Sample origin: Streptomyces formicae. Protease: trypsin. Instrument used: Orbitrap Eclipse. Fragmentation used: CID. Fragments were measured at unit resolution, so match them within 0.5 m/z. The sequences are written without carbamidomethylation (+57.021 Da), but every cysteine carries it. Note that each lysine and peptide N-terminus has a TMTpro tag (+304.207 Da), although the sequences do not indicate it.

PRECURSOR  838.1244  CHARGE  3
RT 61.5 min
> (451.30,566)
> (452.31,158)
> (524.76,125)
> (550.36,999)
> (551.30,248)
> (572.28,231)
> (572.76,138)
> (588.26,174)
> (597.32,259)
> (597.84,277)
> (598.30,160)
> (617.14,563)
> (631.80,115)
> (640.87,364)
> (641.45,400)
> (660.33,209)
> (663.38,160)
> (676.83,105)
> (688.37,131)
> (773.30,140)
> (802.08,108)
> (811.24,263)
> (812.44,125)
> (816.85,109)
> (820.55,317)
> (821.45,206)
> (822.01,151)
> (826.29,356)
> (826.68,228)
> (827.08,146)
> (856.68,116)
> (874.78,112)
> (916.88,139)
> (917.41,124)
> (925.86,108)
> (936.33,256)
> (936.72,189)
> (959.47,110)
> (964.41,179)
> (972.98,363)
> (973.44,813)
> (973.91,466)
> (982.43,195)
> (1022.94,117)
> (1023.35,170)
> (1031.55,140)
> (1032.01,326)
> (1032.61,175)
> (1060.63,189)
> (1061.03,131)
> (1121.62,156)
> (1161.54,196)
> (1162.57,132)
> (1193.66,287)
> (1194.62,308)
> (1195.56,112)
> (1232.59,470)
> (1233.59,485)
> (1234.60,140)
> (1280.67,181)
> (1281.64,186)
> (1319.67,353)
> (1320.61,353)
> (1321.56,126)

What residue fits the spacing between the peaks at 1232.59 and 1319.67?
Taking the difference yields 87.08, in agreement with serine (S), residue mass 87.03.

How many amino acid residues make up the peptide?
It contains 20 residues.

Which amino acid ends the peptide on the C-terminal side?
Lysine [K].

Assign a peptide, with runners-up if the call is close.
SGPAASGDTLASPM[+15.9949]QGTIVK
Confidence: 99%

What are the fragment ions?
550.36 y2; 451.30 y1; 617.14 b11++; 1232.59 b11; 640.87 y9++; 972.98 b18-H2O++; 1320.61 b12 13C; 1319.67 b12; 1032.01 b19++; 1193.66 y8; 597.32 y8++; 551.30 y2 13C; 572.28 b10-H2O++; 660.33 b12++ or a5; 1161.54 b10; 982.43 b18++; 1280.67 y9; 1032.61 y18++; 663.38 y3; 452.31 y1 13C; 1162.57 b10 13C; 1061.03 y19++; 688.37 b5; 676.83 y10++

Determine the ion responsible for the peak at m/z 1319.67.
mz=1319.67; ion=b12; description=the first 12 residues (SGPAASGDTLAS), charge 1+

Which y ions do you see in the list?
y1, y2, y3, y8, y9, y10, y18 and y19.

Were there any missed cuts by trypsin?
It has none.

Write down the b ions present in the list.
b5, b10, b11, b12, b18 and b19.